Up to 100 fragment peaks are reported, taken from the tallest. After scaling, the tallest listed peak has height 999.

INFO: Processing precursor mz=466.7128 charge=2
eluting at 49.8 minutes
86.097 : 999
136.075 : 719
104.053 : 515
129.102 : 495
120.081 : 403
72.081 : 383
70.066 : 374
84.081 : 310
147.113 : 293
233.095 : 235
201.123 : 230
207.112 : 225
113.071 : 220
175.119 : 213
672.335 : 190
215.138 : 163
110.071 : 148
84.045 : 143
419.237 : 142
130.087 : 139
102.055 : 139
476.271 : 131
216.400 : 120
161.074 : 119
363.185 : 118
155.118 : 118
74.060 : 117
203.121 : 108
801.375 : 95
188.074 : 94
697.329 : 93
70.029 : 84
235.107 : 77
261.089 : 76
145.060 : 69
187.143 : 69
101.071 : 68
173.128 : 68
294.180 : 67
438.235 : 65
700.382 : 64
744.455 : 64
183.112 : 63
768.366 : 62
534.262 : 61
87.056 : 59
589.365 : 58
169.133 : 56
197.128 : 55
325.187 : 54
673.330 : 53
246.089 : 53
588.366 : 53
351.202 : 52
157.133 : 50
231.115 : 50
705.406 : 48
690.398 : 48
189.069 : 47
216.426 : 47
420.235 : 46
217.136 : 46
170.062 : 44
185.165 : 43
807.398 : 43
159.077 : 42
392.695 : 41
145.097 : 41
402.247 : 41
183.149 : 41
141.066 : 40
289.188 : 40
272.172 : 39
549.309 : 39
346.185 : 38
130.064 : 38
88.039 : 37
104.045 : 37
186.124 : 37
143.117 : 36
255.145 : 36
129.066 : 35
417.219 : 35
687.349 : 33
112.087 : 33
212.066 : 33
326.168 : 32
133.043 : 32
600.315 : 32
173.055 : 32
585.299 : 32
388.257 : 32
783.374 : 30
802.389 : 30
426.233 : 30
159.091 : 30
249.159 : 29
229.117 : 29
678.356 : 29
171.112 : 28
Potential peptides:
* MESFSGFK	almost certain, 99%
PTMs: none
Theoretical neutral mass: 931.4110 Da
Precursor error: +0.1 ppm
Matched intensity: 30%
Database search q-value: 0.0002
Observed mass: 931.411 Da
Residues the ladder does not order: none
Assignments: 147.113 y1 +K | 294.180 y2 +F | 351.202 y3 +G | 438.235 y4 +S | 585.299 y5 +F | 672.335 y6 +S | 801.375 y7 +E | 261.089 b2 +ME | 129.102 y1-H2O | 130.087 y1-NH3 | 783.374 y7-H2O | 233.095 a2 | 84.045 immonium E-H2O | 84.081 immonium K-NH3 | 102.055 immonium E | 104.053 immonium M | 120.081 immonium F

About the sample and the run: The protease used was trypsin. MS instrument: Q Exactive HF-X | fragmentation: HCD.